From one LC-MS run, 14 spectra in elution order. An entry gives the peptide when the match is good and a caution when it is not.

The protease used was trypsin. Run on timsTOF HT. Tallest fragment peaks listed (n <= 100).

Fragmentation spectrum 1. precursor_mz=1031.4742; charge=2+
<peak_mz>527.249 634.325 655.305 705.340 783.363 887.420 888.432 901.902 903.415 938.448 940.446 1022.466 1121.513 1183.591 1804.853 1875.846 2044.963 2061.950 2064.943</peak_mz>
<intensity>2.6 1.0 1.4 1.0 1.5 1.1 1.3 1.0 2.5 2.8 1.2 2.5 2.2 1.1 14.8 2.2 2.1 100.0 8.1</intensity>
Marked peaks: y6 (634.325) | y7 +A (705.340) | y13 (1121.513) | y22 (1804.853) | y23 +A (1875.846) | y23^2 (938.448) | b6 (527.249) | b8 +GA (655.305) | b10 +GA (783.363) | parent-18^2 (1022.466) | parent (2061.950)
Candidates, best first:
* N(deam)AAPATGAGASAGGGSASASDLGSR, probability 0.85
Formula: C80H132N28O36
Observed mass: 2060.934 Da
Order not fixed by the main ion series: N1-A2, P4-T6, G7-A8, G9-A10, S11-A12, G13-S18, S20-R25

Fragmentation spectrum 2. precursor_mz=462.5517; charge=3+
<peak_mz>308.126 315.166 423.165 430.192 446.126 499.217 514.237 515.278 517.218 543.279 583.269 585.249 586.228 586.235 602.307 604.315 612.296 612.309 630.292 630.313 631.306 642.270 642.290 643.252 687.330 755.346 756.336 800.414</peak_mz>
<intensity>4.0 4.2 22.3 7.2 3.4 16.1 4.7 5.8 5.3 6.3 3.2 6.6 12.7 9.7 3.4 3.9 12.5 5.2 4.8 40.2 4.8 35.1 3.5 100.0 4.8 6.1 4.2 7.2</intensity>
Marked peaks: -
Candidates, best first: unknown
Observed mass: 1384.633 Da

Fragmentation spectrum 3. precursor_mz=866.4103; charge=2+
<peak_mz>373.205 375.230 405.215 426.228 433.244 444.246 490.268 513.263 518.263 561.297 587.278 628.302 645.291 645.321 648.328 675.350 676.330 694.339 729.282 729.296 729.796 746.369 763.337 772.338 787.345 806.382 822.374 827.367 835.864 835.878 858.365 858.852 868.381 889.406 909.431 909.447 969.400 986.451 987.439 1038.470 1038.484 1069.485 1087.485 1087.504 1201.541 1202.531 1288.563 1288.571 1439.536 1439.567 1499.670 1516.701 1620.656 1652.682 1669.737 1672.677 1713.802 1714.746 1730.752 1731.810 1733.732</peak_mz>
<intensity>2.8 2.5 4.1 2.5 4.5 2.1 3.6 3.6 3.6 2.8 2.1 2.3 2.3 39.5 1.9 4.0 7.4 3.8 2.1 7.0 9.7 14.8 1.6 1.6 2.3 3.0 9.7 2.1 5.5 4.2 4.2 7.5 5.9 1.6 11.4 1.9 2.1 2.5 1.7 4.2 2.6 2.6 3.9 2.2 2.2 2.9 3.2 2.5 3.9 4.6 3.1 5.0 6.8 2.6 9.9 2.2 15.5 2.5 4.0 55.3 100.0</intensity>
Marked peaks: y4 (433.244) | y6 +PN(deam) (645.321) | y7 +T (746.369) | y8 +Y (909.431) | y9 +E (1038.470) | y10 +Y (1201.541) | y11 +S (1288.571) | b4 (373.205) | b5 +A (444.246) | b7 +SY (694.339) | b9 +EY (986.451) | b10 +T (1087.485) | y6-17 (628.302) | y14-18 (1499.670) | b5-18 (426.228) | b6-18 (513.263) | b7-18 (676.330) | b10-18 (1069.485) | parent (1731.810)
Candidates, best first:
* TLASASYEYTPN(deam)ASQK, probability 0.90
Formula: C75H114N18O29
Observed mass: 1730.806 Da
Order not fixed by the main ion series: T1-S4, P11-N12, A13-K16

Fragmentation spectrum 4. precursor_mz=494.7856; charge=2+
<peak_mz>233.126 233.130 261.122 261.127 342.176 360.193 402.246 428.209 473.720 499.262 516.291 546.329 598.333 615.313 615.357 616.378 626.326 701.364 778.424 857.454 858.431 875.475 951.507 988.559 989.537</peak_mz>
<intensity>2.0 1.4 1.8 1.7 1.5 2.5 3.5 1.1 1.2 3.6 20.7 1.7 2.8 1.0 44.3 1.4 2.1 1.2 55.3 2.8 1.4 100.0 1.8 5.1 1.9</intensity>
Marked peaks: y3 +QVR (402.246) | y4 +N (516.291) | y5 +V (615.357) | y6 +Y (778.424) | y7 +P (875.475) | y4-17 (499.262) | y5-17 (598.333) | parent (988.559) | internal PY-28 (233.130) | internal PY (261.122) | internal VNQ (342.176) | internal PYV (360.193) | internal PYVNQV (701.364)
Candidates, best first:
* IPYVNQVR, probability 0.99
Formula: C45H73N13O12
Observed mass: 987.557 Da
Order not fixed by the main ion series: Q6-R8

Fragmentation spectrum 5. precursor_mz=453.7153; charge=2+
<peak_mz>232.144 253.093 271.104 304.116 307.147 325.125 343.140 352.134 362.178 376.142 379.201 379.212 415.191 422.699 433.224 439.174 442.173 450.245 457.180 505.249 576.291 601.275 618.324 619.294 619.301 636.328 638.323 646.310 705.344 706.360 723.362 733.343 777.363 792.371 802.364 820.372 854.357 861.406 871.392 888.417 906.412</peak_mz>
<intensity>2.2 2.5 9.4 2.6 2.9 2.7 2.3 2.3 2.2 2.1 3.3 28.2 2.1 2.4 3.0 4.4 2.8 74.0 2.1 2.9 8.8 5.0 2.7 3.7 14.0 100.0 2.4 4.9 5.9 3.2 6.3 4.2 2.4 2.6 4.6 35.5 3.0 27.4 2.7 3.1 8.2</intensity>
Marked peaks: y2 +GR (232.144) | y3 +F (379.212) | y4 +A (450.245) | y5 +W (636.328) | y6 +S (723.362) | y6^2 (362.178) | y7 +S(-h2o) (792.371) | b3 +NS(-h2o)S (271.104) | b4 +W (457.180) | y4-17 (433.224) | y5-17 (619.301) | y6-18 (705.344) | b3-18 (253.093) | b4-18 (439.174) | internal S(-h2o)SW (343.140)
Candidates, best first:
* NS(-h2o)SWAFGR, probability 0.65
* NSS(-h2o)WAFGR, probability 0.25
Observed mass: 905.416 Da

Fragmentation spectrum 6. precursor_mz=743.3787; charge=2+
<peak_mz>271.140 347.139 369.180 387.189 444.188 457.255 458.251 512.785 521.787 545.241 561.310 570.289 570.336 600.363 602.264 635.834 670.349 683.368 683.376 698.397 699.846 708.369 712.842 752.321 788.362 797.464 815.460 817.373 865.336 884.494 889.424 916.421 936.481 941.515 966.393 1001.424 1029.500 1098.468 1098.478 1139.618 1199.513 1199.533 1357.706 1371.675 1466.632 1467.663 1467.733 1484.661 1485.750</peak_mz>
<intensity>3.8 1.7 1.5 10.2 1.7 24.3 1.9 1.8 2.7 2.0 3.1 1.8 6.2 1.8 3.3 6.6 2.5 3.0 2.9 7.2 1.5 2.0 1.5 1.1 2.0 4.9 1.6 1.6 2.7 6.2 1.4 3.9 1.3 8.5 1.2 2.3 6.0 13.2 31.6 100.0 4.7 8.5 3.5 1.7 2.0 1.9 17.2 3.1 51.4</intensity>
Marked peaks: y4 (457.255) | y5 +I (570.336) | y6 +Q (698.397) | y7 +V (797.464) | y8 +S (884.494) | y9 +G (941.515) | y10^2 +T (521.787) | y11 +P (1139.618) | y12^2 +M (635.834) | y13 +S (1357.706) | b4 (347.139) | b5 +P (444.188) | b6 +T (545.241) | b7 +G (602.264) | b9 +SV (788.362) | b10 +Q (916.421) | b11 +I (1029.500) | y10-18^2 (512.785) | y11-18^2 (561.310) | y13-18^2 (670.349) | parent (1485.750) | internal PTGSVQ (570.289)
Candidates, best first:
* AGSMPTGSVQIPNAR, probability 0.75
Observed mass: 1484.743 Da

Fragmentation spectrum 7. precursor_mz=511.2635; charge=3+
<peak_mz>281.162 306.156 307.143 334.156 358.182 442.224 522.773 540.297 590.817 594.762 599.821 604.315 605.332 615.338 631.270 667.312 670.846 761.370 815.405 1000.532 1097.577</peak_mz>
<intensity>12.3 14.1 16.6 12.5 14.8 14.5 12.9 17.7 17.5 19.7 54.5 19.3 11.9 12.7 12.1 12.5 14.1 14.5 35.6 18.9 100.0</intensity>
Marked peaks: y2 +C(cam)K (307.143) | y5 +PSI (604.315) | y7 +PN (815.405) | y9 +GK (1000.532) | y10 +P (1097.577) | y11^2 +T (599.821) | b2 +FW (334.156) | y10-18^2 (540.297) | y11-18^2 (590.817) | a2 (306.156)
Candidates, best first:
* FWTPGKPNPSIC(cam)K, probability 0.99
Formula: C71H106N18O18S
Observed mass: 1530.769 Da
Order not fixed by the main ion series: F1-W2, G5-K6, P7-N8, P9-I11, C12-K13

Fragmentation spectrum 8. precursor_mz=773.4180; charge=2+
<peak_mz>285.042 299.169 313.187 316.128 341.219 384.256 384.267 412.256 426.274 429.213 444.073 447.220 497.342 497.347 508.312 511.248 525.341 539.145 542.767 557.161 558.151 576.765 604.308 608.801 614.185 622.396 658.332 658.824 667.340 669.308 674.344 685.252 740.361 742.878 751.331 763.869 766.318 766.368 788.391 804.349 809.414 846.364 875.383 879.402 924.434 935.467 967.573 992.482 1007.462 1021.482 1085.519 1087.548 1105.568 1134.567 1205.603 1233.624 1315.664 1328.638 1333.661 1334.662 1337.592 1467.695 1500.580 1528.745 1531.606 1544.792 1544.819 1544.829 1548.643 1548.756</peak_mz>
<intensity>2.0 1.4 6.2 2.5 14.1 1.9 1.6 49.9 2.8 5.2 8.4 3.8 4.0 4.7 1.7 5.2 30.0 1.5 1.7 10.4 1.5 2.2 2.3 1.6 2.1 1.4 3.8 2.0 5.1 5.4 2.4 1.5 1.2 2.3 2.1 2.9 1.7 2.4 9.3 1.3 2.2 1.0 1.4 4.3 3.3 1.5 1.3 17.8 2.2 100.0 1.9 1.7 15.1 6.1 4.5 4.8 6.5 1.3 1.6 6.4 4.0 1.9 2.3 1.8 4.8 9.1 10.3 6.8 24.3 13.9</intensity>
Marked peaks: y7 (809.414) | y8 +N(deam) (924.434) | y9 +P (1021.482) | y9^2 (511.248) | y10 +I (1134.567) | y11 +A (1205.603) | y12 +Q (1333.661) | y12^2 (667.340) | b3 +IVQ (341.219) | b4 +A (412.256) | b5 +I (525.341) | b6 +P (622.396) | y12-18 (1315.664) | y12-18^2 (658.332) | y12-17^2 (658.824) | b5-17 (508.312) | a5 (497.347) | internal VQA (299.169) | internal QAI (313.187)
Candidates, best first:
* IVQAIPN(deam)EVESFAK, probability 0.85
Formula: C70H112N16O23
Observed mass: 1544.821 Da
Order not fixed by the main ion series: I1-V2, E8-K14

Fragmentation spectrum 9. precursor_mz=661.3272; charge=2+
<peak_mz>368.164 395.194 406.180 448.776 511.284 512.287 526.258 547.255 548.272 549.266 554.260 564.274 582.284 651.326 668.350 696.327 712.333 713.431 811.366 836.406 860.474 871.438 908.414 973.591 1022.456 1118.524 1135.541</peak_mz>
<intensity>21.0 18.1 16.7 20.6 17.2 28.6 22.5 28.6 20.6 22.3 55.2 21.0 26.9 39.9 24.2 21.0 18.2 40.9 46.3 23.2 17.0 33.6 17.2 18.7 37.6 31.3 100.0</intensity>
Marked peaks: y5 (511.284) | b5 (582.284) | b6 +N (696.327) | b7 +D (811.366) | b8 +P (908.414) | b9 +N (1022.456) | b10 +L (1135.541) | y8-17 (836.406) | b5-18 (564.274) | b10-17 (1118.524)
Candidates, best first:
* TYGFLNDPNLPA, probability 0.99
Formula: C61H88N14O19
Observed mass: 1320.640 Da
Order not fixed by the main ion series: T1-L5, P11-A12

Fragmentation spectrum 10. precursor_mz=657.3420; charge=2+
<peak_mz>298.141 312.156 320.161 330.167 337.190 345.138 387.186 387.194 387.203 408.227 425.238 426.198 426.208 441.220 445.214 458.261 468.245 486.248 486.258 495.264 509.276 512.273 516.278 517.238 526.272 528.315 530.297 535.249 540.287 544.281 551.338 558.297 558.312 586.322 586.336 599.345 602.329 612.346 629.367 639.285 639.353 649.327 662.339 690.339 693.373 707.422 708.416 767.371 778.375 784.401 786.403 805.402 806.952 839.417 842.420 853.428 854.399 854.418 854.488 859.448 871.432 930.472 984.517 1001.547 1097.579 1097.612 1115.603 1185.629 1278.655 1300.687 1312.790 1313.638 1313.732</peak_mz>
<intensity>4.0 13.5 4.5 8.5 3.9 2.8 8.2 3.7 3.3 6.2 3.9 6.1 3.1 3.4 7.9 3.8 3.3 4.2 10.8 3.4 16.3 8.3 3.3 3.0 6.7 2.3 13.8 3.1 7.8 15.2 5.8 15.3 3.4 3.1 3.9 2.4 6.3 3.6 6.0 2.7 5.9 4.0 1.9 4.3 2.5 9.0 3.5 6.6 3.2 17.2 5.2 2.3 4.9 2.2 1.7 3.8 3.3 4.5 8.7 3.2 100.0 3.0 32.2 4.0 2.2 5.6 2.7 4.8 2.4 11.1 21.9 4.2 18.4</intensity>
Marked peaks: y2 +W(kyn)K (337.190) | y3 +A (408.227) | y4 +T (509.276) | y6 +QF (784.401) | y7 +S (871.432) | y8 +L (984.517) | y9 +L (1097.612) | b3 +ESL (330.167) | b7 (805.402) | y2-17 (320.161) | y6-17 (767.371) | y7-18 (853.428) | y7-17 (854.399) | y9-18^2 (540.287) | b3-18 (312.156) | b4-18 (425.238) | b5-18 (512.273)
Candidates, best first:
* ESLLSQFTAW(kyn)K, probability 0.90
Formula: C60H92N14O19
Observed mass: 1312.669 Da
Order not fixed by the main ion series: E1-S2, Q6-F7, W10-K11

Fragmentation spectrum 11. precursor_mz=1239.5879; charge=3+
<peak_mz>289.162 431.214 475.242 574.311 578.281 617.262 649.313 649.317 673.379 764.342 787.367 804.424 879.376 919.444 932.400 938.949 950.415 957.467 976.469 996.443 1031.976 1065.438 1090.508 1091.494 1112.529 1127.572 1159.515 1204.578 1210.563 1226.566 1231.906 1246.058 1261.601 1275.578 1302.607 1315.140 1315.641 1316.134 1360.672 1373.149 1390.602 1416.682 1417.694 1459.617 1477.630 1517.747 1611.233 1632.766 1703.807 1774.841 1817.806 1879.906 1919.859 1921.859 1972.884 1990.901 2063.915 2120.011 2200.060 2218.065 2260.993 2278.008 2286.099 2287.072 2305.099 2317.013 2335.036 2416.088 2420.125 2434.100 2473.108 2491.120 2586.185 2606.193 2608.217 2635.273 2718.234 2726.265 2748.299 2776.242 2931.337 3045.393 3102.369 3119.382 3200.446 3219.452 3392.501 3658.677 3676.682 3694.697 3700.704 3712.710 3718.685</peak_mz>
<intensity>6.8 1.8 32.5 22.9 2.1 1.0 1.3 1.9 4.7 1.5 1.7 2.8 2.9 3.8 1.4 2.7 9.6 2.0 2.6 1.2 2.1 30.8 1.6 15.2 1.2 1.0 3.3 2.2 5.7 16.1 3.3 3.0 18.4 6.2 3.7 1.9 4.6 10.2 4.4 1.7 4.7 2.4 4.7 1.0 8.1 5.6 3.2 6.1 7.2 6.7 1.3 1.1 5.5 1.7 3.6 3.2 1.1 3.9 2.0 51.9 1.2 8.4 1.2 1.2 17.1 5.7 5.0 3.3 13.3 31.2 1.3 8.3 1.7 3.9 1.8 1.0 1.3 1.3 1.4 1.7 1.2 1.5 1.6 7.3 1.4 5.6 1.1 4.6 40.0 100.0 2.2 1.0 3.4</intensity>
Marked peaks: -
Candidates, best first: not identified
Observed mass: 3715.742 Da

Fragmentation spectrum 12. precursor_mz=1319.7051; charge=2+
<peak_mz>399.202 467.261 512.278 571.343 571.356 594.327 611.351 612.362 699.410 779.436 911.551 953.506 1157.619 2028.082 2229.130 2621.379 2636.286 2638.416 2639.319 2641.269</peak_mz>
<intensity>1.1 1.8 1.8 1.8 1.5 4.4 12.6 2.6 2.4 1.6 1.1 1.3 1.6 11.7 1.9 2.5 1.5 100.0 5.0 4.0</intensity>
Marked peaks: y5 (571.343) | y6 +Q (699.410) | y8 +VL (911.551) | y20 (2028.082) | b5 (512.278) | b6 +V (611.351) | b8 +PA (779.436) | b10 +SS (953.506) | b6-17 (594.327) | parent (2638.416)
Candidates, best first:
* LNVNAVPASSTGEAMTLAVLQPVLDK, probability 0.90
Formula: C115H196N30O38S
Observed mass: 2637.396 Da
Order not fixed by the main ion series: L1-A5, P7-A8, T11-A18, V19-L20, P22-K26

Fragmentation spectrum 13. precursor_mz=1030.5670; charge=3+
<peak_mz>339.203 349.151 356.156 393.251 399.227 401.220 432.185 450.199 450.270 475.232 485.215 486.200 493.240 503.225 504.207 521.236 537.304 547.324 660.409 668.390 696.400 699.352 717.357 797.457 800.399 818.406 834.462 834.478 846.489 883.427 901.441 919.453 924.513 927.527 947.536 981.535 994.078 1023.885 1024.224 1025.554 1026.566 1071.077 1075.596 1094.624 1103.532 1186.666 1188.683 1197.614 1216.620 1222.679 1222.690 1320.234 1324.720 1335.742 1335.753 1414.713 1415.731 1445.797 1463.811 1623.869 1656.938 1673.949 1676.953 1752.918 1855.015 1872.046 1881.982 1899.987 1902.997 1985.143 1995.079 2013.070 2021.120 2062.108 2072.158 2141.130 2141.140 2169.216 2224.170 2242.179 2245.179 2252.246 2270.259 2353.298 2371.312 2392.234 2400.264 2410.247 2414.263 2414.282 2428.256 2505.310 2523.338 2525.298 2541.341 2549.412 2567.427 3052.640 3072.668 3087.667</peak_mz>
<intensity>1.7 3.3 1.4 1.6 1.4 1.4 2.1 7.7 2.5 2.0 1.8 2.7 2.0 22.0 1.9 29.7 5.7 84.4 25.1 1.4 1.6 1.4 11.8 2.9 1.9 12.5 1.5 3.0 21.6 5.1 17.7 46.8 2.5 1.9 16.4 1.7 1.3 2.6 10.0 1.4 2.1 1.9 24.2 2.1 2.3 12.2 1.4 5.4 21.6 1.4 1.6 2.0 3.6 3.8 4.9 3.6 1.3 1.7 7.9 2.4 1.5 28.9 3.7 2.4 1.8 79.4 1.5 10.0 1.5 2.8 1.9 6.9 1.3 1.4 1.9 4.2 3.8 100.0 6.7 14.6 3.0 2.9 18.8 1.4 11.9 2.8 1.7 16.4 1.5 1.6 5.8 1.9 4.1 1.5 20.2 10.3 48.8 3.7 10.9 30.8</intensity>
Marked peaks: y20 (2270.259) | y21 +T (2371.312) | b19 (2072.158) | b20 +P (2169.216) | y20-18 (2252.246) | y21-18 (2353.298)
Candidates, best first:
* TLAYIGVTLYVIASQIEHVPAM(ox)LETIVK with an M+1 precursor, probability 0.30
Observed mass: 3088.679 Da (M+1 peak)

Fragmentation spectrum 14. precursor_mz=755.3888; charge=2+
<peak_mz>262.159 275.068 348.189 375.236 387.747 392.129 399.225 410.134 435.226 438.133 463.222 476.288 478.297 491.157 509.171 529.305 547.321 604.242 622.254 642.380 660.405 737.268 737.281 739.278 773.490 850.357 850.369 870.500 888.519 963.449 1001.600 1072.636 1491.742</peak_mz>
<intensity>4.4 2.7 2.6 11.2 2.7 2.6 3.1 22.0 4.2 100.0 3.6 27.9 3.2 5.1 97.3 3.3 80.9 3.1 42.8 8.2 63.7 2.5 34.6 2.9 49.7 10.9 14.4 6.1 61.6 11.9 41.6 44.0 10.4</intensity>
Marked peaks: y3 +LSR (375.236) | y4 +T (476.288) | y5 +A (547.321) | y6 +I (660.405) | y7 +L (773.490) | y8 +D (888.519) | y9 +L (1001.600) | y10 +A (1072.636) | b2 +(fo)-MD (275.068) | b3 +Y (438.133) | b4 +A (509.171) | b5 +L (622.254) | b6 +D (737.281) | b7 +L (850.369) | b8 +I (963.449) | y5-18 (529.305) | y8-18 (870.500) | b4-18 (491.157) | b5-18 (604.242) | a3 (410.134) | internal DYAL (463.222)
Candidates, best first:
* (fo)-MDYALDLIATLSR, probability 0.85
Formula: C66H108N16O22S
Observed mass: 1508.763 Da
Order not fixed by the main ion series: M1-D2, L11-R13